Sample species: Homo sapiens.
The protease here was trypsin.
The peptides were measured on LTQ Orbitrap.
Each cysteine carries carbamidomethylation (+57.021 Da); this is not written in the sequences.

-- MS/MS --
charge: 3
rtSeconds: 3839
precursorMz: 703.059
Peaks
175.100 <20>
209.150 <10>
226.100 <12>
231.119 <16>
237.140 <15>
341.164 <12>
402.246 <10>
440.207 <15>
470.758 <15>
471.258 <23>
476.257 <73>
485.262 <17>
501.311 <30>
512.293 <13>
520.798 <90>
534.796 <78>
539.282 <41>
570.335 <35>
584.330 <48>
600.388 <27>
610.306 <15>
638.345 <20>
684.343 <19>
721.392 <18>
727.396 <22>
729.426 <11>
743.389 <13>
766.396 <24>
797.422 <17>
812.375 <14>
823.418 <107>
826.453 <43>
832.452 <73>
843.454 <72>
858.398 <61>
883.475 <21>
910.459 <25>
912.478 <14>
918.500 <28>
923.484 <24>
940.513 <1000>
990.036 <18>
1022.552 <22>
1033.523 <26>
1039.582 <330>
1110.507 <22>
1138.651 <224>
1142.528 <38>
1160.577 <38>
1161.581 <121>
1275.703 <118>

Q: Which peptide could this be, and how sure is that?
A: KGGVASGFKHVVPNEVVVQR [99%]

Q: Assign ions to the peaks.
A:
mz,ion
402.25,y3
501.31,y4
600.39,y5
729.43,y6
843.45,y7
940.51,y8
470.76,y8²⁺
1039.58,y9
1138.65,y10
1275.70,y11
638.35,y11²⁺
883.48,y16²⁺
990.04,y19²⁺
832.45,b9
485.26,b10²⁺
534.80,b11²⁺
584.33,b12²⁺
923.48,y8-NH3
1022.55,y9-NH3
539.28,b7-H2O
476.26,b10-H2O²⁺
440.21,int(VPNE)
512.29,int(FKHV)

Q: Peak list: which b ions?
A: b9, b10, b11 and b12.

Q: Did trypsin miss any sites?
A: The peptide has 2, after K1 and K9.

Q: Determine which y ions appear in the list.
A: y3, y4, y5, y6, y7, y8, y9, y10, y11, y16 and y19.

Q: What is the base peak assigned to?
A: The annotation at m/z 940.513 is y8, which stands for the last 8 residues (PNEVVVQR), charge 1+.